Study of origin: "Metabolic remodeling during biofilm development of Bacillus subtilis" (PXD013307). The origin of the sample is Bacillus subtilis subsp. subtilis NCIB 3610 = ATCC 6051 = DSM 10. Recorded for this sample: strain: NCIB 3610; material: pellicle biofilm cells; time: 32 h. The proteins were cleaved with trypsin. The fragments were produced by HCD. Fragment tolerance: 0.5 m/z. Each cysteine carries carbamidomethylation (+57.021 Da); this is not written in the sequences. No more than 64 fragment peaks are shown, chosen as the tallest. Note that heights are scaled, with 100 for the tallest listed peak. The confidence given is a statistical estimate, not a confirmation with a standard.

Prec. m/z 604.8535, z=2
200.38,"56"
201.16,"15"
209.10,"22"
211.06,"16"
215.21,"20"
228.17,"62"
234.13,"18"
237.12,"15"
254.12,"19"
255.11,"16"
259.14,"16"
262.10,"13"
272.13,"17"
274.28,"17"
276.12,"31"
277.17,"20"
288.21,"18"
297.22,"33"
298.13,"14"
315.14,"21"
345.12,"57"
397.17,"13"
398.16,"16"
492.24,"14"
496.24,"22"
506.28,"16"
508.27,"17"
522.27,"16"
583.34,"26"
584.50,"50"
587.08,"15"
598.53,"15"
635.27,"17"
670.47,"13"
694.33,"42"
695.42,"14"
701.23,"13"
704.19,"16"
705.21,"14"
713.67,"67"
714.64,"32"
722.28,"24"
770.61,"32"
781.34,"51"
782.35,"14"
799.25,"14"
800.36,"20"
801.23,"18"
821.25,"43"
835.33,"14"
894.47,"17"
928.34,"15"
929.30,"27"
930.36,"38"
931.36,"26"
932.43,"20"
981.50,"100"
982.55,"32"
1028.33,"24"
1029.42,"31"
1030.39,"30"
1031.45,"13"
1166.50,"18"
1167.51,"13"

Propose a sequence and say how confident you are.
NISISPTHVIK (confidence 0.98)

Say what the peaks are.
y4 (496.24), y6 (694.33), y7 (781.34), y8 (894.47), y9 (981.50), b2 (228.17), b3 (315.14), b2-17 (211.06), y6 13C (695.42), y7 13C (782.35), y9 13C (982.55)

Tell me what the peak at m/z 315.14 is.
mz=315.14; ion=b3; description=the first 3 residues (NIS), charge 1+

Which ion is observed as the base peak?
What appears at m/z 981.50 is y9, namely the last 9 residues (SISPTHVIK), charge 1+.

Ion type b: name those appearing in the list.
b2 and b3.

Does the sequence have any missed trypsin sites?
No.